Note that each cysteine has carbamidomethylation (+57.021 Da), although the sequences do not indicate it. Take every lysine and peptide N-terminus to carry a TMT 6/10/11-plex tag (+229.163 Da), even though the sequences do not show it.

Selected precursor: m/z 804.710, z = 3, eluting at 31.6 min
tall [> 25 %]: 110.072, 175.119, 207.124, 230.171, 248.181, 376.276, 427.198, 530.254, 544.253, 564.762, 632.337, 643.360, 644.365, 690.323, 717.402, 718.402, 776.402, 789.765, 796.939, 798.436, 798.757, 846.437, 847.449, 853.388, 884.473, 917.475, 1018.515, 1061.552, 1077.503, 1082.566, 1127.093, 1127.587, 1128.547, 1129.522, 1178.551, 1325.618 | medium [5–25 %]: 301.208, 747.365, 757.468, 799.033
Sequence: HYCYPHFTCAVDTENIR, 0.99
PTMs: only the fixed ones | Chemical formula: C103[13C]4H155N28[15N]O31S2 | Monoisotopic mass: 2411.0990 Da | Backbone bonds with an ion: 10 of 16 | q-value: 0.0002 | Neutral mass: 2411.108 Da | Residues whose order the peaks leave open: H1-C3, P5-H6, T13-I16
Peak assignments: b6²⁺ at 544.253; b4 at 853.388; y10 at 1178.551; tag ion at 230.171; y9-H2O²⁺ at 530.254; y5 at 632.337; y11 at 1325.618; y9 at 1077.503; b4²⁺ at 427.198; y7 at 846.437; y8 at 917.475; b3 at 690.323; immonium H at 110.072; y1 at 175.119; prec-NH3³⁺ at 799.033; y6 at 747.365

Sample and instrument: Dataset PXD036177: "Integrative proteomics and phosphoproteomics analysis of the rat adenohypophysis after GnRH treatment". Species sampled: Rattus norvegicus. The proteins underwent trypsin digestion. Fragment spectra were generated by HCD and measured on Q Exactive HF.